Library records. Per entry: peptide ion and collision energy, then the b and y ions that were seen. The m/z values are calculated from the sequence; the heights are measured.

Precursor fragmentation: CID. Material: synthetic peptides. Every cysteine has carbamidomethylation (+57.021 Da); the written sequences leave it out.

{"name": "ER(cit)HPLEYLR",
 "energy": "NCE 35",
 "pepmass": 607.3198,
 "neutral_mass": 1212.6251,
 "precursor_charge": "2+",
 "mzs": [287.135,288.203,395.727,424.194,451.266,464.256,521.247,542.799,580.309,634.331,693.393,763.373,790.446,926.437,927.505,1039.521],
 "intensities": [5,3,3,14,11,100,2,14,20,2,3,4,79,2,74,3],
 "annotation": ["b2","y2","y6++","b3","y3","y7++","b4","y8++","y4","b5","y5","b6","y6","b7","y7","b8"]}

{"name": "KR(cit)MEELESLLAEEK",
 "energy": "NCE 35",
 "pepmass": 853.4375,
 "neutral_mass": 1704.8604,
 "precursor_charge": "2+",
 "mzs": [276.155,286.187,405.198,417.228,476.235,546.270,589.319,615.824,645.327,651.342,675.313,702.403,710.847,715.863,780.385,788.397,789.435,917.440,918.478,1004.472,1031.562,1117.556,1160.604,1230.640,1289.647,1301.677,1420.688,1430.720,1559.762,1577.773],
 "intensities": [11,3,9,2,30,3,21,2,1,1,5,12,4,1,9,5,61,8,36,3,30,8,30,13,26,9,100,12,6,10],
 "annotation": ["y2","b2","y3","b3","y4","b4","y5","b10++","y11++","b11++","b5","y6","y12++","b12++","b13++","b6","y7","b7","y8","b8","y9","b9","y10","b10","y11","b11","y12","b12","b13","y13"]}

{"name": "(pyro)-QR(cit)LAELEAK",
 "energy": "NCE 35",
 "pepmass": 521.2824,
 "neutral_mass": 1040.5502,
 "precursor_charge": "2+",
 "mzs": [218.150,227.126,269.124,295.163,347.193,348.190,382.208,387.224,448.230,453.246,460.277,582.288,589.319,660.356,695.372,773.440,824.415,895.452],
 "intensities": [15,2,29,2,36,5,81,3,2,79,97,57,100,83,26,48,21,15],
 "annotation": ["y2","b4++","b2","y5++","y3","b6++","b3","y7++","b8++","b4","y4","b5","y5","y6","b6","y7","b7","b8"]}

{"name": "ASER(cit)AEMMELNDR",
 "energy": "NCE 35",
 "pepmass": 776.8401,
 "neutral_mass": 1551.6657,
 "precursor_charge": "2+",
 "mzs": [288.119,290.146,404.189,445.204,516.241,517.273,519.223,633.284,645.284,646.315,689.784,697.806,741.322,907.365,908.396,1036.407,1037.439,1108.476,1149.491,1263.534,1265.561,1378.561],
 "intensities": [5,14,54,10,13,80,1,14,17,90,5,24,17,29,90,31,100,87,29,16,7,7],
 "annotation": ["b3","y2","y3","b4","b5","y4","y8++","y10++","b6","y5","b12++","y11++","y12++","b8","y7","b9","y8","y9","b10","b11","y10","b12"]}